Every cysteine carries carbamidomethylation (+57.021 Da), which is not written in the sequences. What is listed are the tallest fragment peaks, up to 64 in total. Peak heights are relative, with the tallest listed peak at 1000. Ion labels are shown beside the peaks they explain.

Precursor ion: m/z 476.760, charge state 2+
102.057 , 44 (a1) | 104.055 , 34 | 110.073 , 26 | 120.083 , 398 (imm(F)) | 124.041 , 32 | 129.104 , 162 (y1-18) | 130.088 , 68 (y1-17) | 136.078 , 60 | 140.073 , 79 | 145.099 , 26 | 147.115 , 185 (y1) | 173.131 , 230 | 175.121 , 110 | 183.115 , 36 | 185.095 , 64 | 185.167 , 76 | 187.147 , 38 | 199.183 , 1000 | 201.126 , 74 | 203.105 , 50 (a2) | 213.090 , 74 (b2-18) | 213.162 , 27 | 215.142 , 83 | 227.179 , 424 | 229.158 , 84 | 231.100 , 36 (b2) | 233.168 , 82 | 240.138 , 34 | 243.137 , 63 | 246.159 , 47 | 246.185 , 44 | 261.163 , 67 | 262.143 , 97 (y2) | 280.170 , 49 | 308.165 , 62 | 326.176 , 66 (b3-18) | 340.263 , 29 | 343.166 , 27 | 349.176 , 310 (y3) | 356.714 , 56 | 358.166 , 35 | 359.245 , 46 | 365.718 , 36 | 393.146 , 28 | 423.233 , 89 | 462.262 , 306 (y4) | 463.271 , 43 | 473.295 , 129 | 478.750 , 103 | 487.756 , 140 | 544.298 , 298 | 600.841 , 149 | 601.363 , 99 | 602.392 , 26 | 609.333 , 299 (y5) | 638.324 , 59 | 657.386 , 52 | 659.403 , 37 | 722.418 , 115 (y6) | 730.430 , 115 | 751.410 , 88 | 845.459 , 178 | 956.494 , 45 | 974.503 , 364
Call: ETLFLSDK
Probability: 0.99
Modifications: none
Formula: C43H69N9O15
Calculated monoisotopic mass: 951.4913 Da
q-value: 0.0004
Protein match: o-succinylbenzoate synthase (menC, A0A7Z8CZT8)
Protein positions: 365-372
Probably co-isolated: ILIIEDEKNLAR [z=3] - y1 175.121, b2 227.179, y2 246.159, b3 340.263, y3 359.245, y6 730.430, y7 845.459, y8 974.503

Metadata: Digestion protease: trypsin. Instrument = Q Exactive HF-X; fragmentation = HCD.